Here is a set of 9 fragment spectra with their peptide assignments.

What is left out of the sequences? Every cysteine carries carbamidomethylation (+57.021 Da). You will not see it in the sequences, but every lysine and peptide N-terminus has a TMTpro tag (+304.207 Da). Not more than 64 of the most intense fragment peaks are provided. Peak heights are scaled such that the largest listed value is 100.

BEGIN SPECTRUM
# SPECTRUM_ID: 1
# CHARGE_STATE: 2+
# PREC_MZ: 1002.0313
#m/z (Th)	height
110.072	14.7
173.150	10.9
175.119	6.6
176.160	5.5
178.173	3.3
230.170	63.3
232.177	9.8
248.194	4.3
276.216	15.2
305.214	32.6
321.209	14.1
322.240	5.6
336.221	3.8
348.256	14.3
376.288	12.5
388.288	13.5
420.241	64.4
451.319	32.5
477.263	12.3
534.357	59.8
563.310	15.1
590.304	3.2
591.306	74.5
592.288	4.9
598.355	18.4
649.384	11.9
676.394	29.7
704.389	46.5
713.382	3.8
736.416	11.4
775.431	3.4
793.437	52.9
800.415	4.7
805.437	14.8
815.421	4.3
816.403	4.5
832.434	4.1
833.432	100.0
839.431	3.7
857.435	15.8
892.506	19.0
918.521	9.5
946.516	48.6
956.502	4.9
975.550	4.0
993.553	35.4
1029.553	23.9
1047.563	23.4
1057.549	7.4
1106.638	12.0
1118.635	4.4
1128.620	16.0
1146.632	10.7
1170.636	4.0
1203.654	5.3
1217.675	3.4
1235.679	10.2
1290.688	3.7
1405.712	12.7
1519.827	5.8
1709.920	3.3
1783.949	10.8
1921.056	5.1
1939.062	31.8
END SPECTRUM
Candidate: DGNIEITVGSDM(+15.99)K (0.99)
Assignments:
833.432,b5
591.306,b3
420.241,b1
534.357,y2-CH4SO
793.437,y5-CH4SO
946.516,b6
704.389,b4
993.553,y7-CH4SO
305.214,cleaved tag
451.319,y1
676.394,a4
1029.553,b7-H2O
1047.563,b7
892.506,y6-CH4SO
598.355,y2
1128.620,b8-H2O
857.435,y5
563.310,a3
805.437,a5
1405.712,b11
477.263,b2
1106.638,y8-CH4SO
649.384,y3-CH4SO
736.416,y4-CH4SO
1146.632,b8
1235.679,y9-CH4SO
918.521,a6
1057.549,y7
1519.827,y12-CH4SO
1203.654,b9
956.502,y6
800.415,y4
816.403,b5-NH3
1118.635,a8
815.421,b5-H2O
1170.636,y8
713.382,y3
1290.688,b10
839.431,y5-H2O

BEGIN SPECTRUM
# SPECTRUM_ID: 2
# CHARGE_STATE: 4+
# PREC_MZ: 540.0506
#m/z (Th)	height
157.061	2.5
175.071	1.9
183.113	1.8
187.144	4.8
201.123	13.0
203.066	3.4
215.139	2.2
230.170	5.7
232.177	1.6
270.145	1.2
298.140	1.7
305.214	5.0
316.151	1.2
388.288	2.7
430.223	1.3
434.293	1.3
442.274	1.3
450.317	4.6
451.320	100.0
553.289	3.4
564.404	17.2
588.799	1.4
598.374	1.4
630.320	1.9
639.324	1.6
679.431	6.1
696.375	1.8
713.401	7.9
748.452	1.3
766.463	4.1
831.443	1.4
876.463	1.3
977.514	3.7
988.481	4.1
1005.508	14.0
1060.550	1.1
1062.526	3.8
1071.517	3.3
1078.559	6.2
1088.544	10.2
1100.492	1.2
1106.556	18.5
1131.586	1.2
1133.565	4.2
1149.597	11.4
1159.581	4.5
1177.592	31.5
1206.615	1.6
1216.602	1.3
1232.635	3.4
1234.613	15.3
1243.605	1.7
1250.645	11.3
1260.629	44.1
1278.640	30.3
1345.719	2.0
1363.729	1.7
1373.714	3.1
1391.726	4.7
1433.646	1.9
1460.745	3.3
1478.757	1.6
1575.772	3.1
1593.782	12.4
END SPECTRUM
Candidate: HRDYETATLSDIK (0.99)
Assignments:
451.320,y1
1260.629,b8-H2O
1177.592,b7
1278.640,b8
1106.556,b6
564.404,y2
1005.508,b5
201.123,internal LS
1593.782,b11
1149.597,a7
1250.645,a8
1088.544,b6-H2O
713.401,b3
1078.559,a6
679.431,y3
305.214,cleaved tag
187.144,internal TL-CO
1391.726,b9
1159.581,b7-H2O
766.463,y4
988.481,b5-NH3
977.514,a5
203.066,internal SD
1460.745,b10-H2O
1575.772,b11-H2O
1373.714,b9-H2O
215.139,internal TL
175.071,internal SD-CO
183.113,internal LS-H2O
298.140,internal LSD-H2O
1363.729,a9
1478.757,b10
598.374,b2
876.463,b4
442.274,b1
434.293,y1-NH3
430.223,b4-NH3^2
748.452,y4-H2O
316.151,internal LSD

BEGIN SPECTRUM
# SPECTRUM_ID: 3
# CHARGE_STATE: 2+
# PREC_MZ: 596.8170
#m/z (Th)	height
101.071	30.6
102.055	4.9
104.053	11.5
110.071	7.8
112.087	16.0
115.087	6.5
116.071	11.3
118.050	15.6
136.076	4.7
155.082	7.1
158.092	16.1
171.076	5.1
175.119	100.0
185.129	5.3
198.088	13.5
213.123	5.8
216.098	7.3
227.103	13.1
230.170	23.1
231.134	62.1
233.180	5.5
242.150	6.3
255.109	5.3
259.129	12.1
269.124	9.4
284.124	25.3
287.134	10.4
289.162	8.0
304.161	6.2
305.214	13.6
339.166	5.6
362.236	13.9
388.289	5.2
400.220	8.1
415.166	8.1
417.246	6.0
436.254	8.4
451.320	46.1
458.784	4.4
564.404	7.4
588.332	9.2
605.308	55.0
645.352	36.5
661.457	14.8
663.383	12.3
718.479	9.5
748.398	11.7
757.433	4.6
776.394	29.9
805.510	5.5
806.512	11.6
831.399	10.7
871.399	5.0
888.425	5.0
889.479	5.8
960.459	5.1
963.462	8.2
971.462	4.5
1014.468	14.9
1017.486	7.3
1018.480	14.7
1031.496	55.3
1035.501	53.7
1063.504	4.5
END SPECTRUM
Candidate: GPEGMLER (0.99)
Assignments:
175.119,y1
605.308,y5
645.352,b4
776.394,b5
284.124,internal PEG
158.092,y1-NH3
112.087,imm R-NH3
362.236,b1
305.214,cleaved tag
748.398,a5
104.053,imm M
831.399,y7
287.134,y2-NH3
588.332,b3
400.220,y3-NH3
415.166,internal PEGM
304.161,y2
417.246,y3
889.479,b6
102.055,imm E

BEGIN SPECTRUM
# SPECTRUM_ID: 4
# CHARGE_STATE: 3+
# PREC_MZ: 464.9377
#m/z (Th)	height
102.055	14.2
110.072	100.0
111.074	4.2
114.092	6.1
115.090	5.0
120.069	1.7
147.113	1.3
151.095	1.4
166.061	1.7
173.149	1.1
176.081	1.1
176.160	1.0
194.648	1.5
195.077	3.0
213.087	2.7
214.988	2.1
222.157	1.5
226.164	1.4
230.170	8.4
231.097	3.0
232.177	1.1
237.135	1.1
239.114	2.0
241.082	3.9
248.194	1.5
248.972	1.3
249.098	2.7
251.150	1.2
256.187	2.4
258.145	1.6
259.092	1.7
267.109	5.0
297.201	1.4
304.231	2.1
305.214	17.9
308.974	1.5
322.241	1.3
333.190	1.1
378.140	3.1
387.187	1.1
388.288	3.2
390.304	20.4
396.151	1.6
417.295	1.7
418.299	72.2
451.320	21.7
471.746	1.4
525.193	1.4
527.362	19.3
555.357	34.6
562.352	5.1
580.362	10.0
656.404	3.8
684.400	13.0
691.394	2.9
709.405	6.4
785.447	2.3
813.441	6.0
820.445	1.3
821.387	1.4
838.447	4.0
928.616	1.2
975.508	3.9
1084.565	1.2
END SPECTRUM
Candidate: GPAPGEEK (0.85)
Assignments:
451.320,y1
305.214,cleaved tag
102.055,imm E
684.400,b5
580.362,y2
709.405,y3
813.441,b6
562.352,y2-H2O
656.404,a5
691.394,y3-H2O
785.447,a6
226.164,y1^2

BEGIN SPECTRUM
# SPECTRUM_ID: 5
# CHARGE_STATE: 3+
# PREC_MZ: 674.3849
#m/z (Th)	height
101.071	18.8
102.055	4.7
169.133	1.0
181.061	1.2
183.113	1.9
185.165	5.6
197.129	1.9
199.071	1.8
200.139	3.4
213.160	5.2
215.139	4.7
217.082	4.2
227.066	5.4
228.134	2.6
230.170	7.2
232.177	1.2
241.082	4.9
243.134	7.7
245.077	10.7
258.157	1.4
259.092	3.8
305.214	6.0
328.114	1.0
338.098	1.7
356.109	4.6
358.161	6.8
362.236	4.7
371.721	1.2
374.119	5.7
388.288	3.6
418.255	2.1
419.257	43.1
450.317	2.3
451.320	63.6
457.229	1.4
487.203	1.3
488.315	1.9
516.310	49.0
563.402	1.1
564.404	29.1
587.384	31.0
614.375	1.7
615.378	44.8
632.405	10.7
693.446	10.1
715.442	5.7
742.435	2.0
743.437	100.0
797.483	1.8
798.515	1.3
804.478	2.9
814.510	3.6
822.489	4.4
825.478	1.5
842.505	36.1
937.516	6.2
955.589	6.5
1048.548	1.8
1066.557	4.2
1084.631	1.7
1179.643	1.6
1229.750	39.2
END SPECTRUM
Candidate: GGPVQVLEDEELK (0.99)
Assignments:
743.437,b5
451.320,y1
516.310,b3
615.378,b4
419.257,b2
842.505,b6
587.384,a4
564.404,y2
101.071,imm Q
245.077,internal ED
693.446,y3
243.134,internal LE
358.161,internal LED
955.589,b7
937.516,y5
305.214,cleaved tag
374.119,internal EDE
715.442,a5
185.165,internal VL-CO
227.066,internal ED-H2O
213.160,internal VL
241.082,internal EE-H2O
102.055,imm E
362.236,b1
215.139,internal LE-CO
356.109,internal EDE-H2O
822.489,y4
1066.557,y6
217.082,internal ED-CO
259.092,internal EE
814.510,a6
200.139,internal VQ-CO
804.478,y4-H2O
228.134,internal VQ
488.315,a3
197.129,internal PV
1048.548,y6-H2O
1084.631,b8
1179.643,y7
825.478,b6-NH3
457.229,internal VLED
487.203,internal LEDE
169.133,internal PV-CO

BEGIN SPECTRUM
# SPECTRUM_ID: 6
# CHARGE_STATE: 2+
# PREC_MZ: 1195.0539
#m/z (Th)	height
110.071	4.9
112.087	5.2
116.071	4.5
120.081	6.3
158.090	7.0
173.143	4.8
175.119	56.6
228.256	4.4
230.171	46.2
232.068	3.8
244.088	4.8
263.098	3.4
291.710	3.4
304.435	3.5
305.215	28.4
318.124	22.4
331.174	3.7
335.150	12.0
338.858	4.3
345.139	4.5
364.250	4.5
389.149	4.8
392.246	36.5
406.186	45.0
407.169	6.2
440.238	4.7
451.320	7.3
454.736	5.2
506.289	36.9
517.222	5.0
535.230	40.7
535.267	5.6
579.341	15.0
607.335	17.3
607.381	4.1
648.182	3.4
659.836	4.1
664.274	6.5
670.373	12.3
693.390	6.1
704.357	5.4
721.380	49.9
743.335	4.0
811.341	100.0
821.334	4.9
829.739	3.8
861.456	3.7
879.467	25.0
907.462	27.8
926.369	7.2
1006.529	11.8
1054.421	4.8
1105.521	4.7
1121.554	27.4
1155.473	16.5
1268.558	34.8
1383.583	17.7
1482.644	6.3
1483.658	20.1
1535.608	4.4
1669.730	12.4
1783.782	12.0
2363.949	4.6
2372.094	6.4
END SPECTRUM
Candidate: SNTNWVDITQDFEEACR (0.99)
Assignments:
811.341,y6
175.119,y1
721.380,b4
406.186,y3
535.230,y4
506.289,b2
392.246,b1
1268.558,y10
305.215,cleaved tag
907.462,b5
1121.554,b7
879.467,a5
318.124,y2-NH3
1383.583,y11
607.335,b3
1155.473,y9
579.341,a3
335.150,y2
1006.529,b6
926.369,y7
158.090,y1-NH3
664.274,y5
120.081,imm F
1482.644,y12
704.357,b4-NH3
112.087,imm R-NH3
517.222,y4-H2O
1054.421,y8
345.139,internal TQD
364.250,a1

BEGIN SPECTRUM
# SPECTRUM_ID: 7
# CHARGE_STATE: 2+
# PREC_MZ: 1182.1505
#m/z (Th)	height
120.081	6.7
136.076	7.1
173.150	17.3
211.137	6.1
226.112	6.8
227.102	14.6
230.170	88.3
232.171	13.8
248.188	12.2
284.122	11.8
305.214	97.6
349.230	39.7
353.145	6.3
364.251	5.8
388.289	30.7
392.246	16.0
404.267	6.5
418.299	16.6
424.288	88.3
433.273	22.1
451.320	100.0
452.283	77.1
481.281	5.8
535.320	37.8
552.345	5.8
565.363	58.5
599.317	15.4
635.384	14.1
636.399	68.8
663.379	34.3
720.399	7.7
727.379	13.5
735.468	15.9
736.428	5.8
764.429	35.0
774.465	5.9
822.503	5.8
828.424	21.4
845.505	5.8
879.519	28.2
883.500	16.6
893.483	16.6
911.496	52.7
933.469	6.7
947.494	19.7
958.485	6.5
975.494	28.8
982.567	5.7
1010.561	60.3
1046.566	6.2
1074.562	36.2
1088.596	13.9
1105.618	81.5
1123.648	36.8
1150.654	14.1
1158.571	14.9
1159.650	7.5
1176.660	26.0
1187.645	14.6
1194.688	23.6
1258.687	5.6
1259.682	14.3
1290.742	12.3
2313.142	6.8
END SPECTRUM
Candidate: FM(+15.99)QTFVLAPEGSVANK (0.99)
Assignments:
451.320,y1
305.214,cleaved tag
424.288,a1
1105.618,y8
452.283,b1
636.399,y3
1010.561,b6-CH4SO
565.363,y2
911.496,b5-CH4SO
535.320,b2-CH4SO
1123.648,b7-CH4SO
1074.562,b6
764.429,b4-CH4SO
663.379,b3-CH4SO
975.494,b5
879.519,y6
1176.660,y9
1194.688,b8-CH4SO
828.424,b4
947.494,a5
735.468,y4
599.317,b2
227.102,internal PE
1187.645,b7
1088.596,y8-NH3
727.379,b3
284.122,internal PEG
1159.650,a7
120.081,imm F
1046.566,a6
822.503,y5
1258.687,b8

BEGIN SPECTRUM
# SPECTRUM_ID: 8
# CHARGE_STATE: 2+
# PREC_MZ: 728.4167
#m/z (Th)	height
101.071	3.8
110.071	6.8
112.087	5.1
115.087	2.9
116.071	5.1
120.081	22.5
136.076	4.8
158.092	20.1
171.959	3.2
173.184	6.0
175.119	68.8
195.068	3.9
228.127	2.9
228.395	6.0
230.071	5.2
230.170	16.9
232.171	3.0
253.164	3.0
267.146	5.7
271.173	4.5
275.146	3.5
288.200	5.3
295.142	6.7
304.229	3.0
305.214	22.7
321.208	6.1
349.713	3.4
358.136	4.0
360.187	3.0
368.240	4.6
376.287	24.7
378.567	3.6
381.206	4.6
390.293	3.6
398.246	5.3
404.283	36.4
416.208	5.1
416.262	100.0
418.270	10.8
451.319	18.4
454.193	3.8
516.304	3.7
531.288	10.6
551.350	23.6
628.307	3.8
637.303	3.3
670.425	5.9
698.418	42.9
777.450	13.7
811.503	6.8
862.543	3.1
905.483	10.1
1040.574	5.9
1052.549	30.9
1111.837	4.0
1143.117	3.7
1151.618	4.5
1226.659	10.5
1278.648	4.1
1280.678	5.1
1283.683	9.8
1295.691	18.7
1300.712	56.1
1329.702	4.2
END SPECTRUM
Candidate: VFFINDQLR (0.99)
Assignments:
416.262,y3
175.119,y1
698.418,b3
404.283,b1
1052.549,y8
376.287,a1
551.350,b2
305.214,cleaved tag
120.081,imm F
158.092,y1-NH3
531.288,y4
905.483,y7
811.503,b4
295.142,internal FF
670.425,a3
1040.574,b6
288.200,y2
112.087,imm R-NH3
271.173,y2-NH3
358.136,internal NDQ
101.071,imm Q
628.307,y5-NH3

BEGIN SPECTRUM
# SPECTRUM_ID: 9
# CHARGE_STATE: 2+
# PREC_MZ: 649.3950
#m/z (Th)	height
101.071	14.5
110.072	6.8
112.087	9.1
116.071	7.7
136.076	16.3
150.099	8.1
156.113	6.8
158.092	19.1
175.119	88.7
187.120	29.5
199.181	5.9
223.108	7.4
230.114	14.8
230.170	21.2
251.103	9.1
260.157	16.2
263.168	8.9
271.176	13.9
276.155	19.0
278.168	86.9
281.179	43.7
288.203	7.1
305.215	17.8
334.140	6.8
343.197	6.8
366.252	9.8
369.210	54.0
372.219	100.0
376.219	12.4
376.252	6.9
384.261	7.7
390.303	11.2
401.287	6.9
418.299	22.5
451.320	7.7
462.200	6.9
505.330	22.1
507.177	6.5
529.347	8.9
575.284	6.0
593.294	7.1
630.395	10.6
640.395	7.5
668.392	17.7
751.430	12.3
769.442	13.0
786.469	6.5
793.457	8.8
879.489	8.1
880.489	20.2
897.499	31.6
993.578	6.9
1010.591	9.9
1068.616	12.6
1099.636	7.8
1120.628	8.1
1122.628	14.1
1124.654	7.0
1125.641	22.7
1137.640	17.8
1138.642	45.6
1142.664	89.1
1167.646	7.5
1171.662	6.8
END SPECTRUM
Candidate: LSYTQLLR (0.99)
Assignments:
175.119,y1
897.499,b5
418.299,b1
505.330,b2
880.489,y7
158.092,y1-NH3
305.215,cleaved tag
668.392,b3
136.076,imm Y
101.071,imm Q
271.176,y2-NH3
769.442,b4
751.430,b4-H2O
390.303,a1
630.395,y5
1010.591,b6
112.087,imm R-NH3
529.347,y4
793.457,y6
879.489,b5-H2O
384.261,y3-NH3
640.395,p-H2O^2
288.203,y2
401.287,y3
343.197,internal TQL

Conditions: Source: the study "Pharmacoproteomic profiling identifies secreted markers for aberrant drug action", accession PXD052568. Source organism: Homo sapiens. The protein sample was treated with trypsin for digestion.